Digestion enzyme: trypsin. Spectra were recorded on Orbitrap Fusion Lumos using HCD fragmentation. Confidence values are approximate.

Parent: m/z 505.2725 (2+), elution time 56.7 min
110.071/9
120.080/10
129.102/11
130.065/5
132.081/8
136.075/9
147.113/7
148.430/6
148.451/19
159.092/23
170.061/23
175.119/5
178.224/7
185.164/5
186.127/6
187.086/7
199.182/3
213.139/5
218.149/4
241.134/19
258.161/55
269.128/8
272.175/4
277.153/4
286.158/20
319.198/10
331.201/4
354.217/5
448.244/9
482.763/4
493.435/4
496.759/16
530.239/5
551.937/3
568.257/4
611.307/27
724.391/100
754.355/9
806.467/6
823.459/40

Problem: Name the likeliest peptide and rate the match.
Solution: WVLYETAK
Certainty: confident, 99%

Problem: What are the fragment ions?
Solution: y(1)-H2O 129.10, imm Y 136.08, y(1) 147.11, imm W 159.09, y(2) 218.15, a(2) 258.16, b(2) 286.16, y(3) 319.20, y(4) 448.24, p-NH3 2+ 496.76, y(5) 611.31, y(6) 724.39, y(7) 823.46

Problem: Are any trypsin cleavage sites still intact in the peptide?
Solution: No site was missed.